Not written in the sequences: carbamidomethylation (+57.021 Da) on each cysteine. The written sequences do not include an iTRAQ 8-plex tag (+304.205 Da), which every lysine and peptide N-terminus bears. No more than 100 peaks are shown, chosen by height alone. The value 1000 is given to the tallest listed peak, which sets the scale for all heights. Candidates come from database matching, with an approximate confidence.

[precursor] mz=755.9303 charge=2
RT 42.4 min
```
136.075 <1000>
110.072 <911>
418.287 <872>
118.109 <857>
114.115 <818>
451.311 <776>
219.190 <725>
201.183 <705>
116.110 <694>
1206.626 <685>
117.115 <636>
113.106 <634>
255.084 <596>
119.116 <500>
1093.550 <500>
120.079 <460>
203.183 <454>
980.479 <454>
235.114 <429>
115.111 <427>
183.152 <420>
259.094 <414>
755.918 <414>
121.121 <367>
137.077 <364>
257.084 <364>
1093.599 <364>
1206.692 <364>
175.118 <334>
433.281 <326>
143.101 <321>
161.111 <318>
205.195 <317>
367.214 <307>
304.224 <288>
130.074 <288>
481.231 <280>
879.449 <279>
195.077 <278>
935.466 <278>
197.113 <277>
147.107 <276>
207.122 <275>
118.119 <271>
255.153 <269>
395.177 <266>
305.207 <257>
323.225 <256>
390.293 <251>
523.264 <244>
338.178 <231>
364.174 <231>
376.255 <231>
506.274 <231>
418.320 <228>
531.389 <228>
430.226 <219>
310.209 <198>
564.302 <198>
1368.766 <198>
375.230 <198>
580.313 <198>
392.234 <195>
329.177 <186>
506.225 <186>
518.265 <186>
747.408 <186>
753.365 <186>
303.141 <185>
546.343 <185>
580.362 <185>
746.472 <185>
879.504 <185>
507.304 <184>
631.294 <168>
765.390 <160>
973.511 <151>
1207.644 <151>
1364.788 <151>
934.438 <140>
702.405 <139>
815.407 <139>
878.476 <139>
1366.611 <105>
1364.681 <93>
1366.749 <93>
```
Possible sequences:
1. IITNLENAYR (confidence 0.99)
Modifications: only the fixed ones; Molecular formula: C60[13C]7H111N18[15N]O20; Share of listed intensity explained: 31%; Backbone bonds with an ion: 7 of 9; Stretches of unproven order: L5-E6, N7-A8
Explained peaks: 136.075 -> imm(Y), 118.109 -> reporter ion, 114.115 -> reporter ion, 116.110 -> reporter ion, 117.115 -> reporter ion, 113.106 -> reporter ion, 119.116 -> reporter ion, 1093.550 -> y9, 980.479 -> y8, 115.111 -> reporter ion, 121.121 -> reporter ion, 175.118 -> y1, 879.449 -> y7, 118.119 -> reporter ion, 523.264 -> y4, 338.178 -> y2, 531.389 -> b2, 747.408 -> precursor-NH3^2, 746.472 -> b4, 765.390 -> y6

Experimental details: The biological material was derived from Rattus norvegicus. Digestion enzyme: trypsin. Tandem mass spectra were obtained on TripleTOF 5600.